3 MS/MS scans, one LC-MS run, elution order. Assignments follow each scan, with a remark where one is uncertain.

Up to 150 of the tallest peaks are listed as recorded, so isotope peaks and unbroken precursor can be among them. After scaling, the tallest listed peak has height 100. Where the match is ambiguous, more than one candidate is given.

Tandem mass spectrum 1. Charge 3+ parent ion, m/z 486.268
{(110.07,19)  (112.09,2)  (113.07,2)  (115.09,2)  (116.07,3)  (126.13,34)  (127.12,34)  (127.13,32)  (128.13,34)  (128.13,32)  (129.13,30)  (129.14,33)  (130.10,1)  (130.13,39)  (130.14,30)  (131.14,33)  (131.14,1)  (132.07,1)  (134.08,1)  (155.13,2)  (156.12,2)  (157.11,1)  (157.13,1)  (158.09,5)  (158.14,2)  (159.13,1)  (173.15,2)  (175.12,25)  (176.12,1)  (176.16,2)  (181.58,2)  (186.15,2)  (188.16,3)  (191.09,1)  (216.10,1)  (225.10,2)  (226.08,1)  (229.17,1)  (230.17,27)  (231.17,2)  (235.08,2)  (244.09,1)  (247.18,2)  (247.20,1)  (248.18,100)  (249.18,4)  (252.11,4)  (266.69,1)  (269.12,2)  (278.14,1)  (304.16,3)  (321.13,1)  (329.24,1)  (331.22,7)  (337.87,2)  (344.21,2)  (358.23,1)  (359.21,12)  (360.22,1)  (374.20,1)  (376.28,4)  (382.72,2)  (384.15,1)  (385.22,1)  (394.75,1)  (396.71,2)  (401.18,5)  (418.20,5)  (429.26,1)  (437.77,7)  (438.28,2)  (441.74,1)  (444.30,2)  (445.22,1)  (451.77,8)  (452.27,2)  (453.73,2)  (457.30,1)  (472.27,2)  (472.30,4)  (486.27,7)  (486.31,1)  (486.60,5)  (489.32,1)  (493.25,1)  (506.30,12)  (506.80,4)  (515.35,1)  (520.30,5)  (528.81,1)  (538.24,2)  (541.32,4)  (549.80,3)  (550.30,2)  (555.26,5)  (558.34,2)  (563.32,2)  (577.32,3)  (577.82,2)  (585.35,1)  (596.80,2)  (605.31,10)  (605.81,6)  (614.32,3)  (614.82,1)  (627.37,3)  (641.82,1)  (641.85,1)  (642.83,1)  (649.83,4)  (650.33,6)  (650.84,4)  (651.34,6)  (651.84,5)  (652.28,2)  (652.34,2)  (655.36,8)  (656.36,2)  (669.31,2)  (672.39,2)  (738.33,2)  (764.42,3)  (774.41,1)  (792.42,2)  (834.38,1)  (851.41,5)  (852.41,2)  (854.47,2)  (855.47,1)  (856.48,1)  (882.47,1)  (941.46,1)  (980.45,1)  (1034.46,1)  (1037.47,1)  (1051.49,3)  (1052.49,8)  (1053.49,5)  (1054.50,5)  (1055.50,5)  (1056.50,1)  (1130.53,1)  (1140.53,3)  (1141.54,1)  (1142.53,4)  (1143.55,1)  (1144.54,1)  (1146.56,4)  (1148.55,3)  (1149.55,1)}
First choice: not identified
Precursor neutral mass: 1455.782 Da

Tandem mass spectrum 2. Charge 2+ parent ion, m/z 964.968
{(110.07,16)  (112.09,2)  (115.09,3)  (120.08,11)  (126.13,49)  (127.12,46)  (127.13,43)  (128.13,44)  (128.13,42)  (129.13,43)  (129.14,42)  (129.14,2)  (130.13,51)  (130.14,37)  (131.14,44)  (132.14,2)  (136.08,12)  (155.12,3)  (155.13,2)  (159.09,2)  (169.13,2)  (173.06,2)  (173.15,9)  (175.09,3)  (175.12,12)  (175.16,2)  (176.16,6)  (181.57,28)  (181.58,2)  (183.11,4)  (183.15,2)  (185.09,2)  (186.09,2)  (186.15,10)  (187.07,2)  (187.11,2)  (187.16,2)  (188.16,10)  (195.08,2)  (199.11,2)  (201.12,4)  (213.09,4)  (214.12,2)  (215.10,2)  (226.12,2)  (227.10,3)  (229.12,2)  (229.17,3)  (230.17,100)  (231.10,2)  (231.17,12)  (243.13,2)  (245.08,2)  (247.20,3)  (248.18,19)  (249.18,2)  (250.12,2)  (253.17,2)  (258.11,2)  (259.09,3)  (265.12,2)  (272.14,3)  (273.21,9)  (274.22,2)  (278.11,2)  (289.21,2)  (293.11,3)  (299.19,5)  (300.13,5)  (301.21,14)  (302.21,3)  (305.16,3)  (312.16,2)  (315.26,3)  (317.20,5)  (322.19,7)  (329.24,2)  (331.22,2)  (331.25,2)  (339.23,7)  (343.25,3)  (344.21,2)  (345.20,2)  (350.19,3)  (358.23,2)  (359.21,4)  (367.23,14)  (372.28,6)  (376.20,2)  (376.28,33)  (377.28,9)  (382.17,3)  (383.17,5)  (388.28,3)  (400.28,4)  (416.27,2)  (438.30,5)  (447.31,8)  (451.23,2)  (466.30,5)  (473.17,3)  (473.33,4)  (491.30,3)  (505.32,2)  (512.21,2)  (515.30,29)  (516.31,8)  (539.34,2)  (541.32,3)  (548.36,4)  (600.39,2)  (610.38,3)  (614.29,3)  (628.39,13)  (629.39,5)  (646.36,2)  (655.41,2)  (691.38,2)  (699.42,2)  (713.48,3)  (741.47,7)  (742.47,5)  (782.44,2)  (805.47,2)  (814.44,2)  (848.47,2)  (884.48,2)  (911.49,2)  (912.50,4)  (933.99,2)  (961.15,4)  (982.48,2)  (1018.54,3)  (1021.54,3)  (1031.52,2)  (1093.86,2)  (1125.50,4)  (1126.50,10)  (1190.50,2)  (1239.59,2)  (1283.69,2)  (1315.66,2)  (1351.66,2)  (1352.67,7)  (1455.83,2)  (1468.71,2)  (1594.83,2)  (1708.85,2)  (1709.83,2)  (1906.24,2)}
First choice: unidentified
Precursor neutral mass: 1927.921 Da

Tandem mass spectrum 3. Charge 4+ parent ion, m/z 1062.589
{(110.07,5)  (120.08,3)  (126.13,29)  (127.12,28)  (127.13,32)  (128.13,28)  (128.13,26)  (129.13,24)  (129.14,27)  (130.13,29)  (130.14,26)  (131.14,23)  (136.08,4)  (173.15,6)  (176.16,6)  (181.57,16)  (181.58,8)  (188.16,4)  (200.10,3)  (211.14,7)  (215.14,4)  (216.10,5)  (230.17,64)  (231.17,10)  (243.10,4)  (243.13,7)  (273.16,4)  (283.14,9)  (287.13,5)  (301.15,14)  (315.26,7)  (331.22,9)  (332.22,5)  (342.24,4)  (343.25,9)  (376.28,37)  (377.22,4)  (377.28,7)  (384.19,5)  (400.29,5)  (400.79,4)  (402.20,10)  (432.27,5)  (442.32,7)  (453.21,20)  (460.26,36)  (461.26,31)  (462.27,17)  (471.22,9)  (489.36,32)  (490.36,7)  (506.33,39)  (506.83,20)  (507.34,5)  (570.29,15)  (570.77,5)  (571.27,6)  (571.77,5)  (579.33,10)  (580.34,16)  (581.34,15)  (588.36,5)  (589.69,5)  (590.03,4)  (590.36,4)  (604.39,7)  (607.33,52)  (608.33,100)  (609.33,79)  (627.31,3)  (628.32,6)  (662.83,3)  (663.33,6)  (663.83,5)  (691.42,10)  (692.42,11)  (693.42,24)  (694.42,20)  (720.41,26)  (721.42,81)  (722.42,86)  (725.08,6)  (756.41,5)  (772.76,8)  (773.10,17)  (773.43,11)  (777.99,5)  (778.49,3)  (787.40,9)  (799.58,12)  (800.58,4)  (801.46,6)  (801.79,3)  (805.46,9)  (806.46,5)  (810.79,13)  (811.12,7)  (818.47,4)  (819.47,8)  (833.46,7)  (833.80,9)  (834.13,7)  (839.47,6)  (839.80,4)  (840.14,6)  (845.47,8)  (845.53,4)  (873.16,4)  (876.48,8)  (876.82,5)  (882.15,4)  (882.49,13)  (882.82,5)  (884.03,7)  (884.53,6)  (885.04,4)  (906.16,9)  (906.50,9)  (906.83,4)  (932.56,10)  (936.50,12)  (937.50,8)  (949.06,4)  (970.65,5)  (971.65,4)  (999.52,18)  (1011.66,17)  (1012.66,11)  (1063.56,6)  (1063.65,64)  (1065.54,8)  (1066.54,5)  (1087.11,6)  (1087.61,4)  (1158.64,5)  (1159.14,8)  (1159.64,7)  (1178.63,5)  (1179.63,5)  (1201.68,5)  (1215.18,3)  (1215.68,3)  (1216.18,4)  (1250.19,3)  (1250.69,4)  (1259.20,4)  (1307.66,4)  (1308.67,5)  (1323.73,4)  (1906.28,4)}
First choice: [+229.1629]-IVK[+229.1629]PNGEK[+229.1629]PDEFESGISQALLELEMNSDLK[+229.1629], probability 0.90
Protein: Small ribosomal subunit protein eS7 (Rps7, P62082)
Organism: Mus musculus
Precursor neutral mass: 4246.327 Da
Peak annotations:
- 230.17: tag ion
- 376.28: y1
- 127.13: reporter
- 489.36: y2
- 126.13: reporter
- 130.13: reporter
- 128.13: reporter
- 127.12: reporter
- 129.14: reporter
- 130.14: reporter
- 128.13: reporter
- 129.13: reporter
- 131.14: reporter
- 936.50: y6
- 799.58: b3
- 691.42: y4
- 231.17: tag ion iso1
- 805.46: y5
- 343.25: b1
- 937.50: y6 iso1
- 1065.54: y7
- 442.32: b2
- 490.36: y2 iso1
- 604.39: y3
- 377.28: y1 iso1
- 315.26: a1
- 400.29: b3^2
- 806.46: y5 iso1
- 1179.63: y8 iso1
- 1178.63: y8
- 1308.67: y9 iso1
- 1066.54: y7 iso1
- 1307.66: y9
- 800.58: b3 iso1
- 400.79: b3^2 iso1
- 120.08: F immonium

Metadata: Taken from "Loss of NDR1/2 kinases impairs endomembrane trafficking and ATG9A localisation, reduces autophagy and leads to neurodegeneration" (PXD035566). The origin of the sample is Mus musculus. Hippocampus lysis, trypsin digestion, TMT 10-plex labelling, pooling, C18 cleanup, sequential TiO2/Fe-NTA phosphoenrichment (flow-through for total proteome), high-pH reversed-phase fractionation; DDA on Orbitrap Eclipse with HCD MS2 or SPS MS3. The sample: strain: C57BL/6J background; material: hippocampus; time: postnatal day 20; extract: total proteome (phospho-enrichment flow-through), high-pH reversed-phase fraction; tmt mix: 5 control and 5 Ndr1/2 double knockout hippocampi; fraction: high-pH fraction 4. Enzymatic digestion was performed using trypsin. How were the spectra acquired? On Orbitrap Eclipse, using HCD.